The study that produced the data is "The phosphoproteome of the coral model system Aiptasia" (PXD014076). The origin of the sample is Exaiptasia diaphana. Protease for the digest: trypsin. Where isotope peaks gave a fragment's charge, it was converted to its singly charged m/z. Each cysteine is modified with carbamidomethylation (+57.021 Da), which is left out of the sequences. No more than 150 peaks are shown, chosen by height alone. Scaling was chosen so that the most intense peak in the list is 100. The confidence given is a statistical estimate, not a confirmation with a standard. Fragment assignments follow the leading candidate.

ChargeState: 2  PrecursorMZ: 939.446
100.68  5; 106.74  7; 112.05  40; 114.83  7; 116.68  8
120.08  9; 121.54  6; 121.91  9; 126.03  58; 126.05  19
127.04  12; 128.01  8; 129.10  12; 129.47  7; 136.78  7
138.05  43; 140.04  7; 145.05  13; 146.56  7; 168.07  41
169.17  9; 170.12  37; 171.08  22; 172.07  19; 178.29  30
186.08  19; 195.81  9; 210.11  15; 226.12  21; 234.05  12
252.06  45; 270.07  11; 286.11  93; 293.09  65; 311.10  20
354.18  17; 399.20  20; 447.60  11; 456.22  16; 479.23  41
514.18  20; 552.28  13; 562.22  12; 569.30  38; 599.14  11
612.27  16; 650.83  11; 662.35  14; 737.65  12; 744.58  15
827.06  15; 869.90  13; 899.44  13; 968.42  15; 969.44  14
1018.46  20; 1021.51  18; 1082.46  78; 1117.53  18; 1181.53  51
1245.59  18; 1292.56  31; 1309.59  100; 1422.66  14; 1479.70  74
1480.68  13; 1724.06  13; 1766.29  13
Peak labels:
m/z 479.23: y4
m/z 968.42: y8
m/z 1082.46: y9 +N
m/z 1181.53: y10 +V
m/z 1309.59: y11 +Q
m/z 1422.66: y12 +I
m/z 1479.70: y13 +G
m/z 172.07: b2 +NG
m/z 286.11: b3 +N
m/z 399.20: b4 +I
m/z 456.22: b5 +G
m/z 569.30: b6 +I
m/z 129.10: y1-H2O
m/z 1018.46: y9-CH4SO
m/z 1117.53: y10-CH4SO
m/z 1245.59: y11-CH4SO
m/z 1292.56: y11-NH3
m/z 552.28: b6-NH3
m/z 969.44: y8 13C
m/z 1480.68: y13 13C
Proposed sequence: NGNIGIQVNDNM[Oxidation]ICATK
Match confidence: 99%
Close rivals: none
Formula: C75H128N24O28S2 | Theoretical neutral mass: 1876.8771 Da | Share of listed intensity explained: 45% | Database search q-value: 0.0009 | Neutral mass: 1876.877 Da | Order not fixed by the main ion series: N1-G2, D10-I13, C14-K17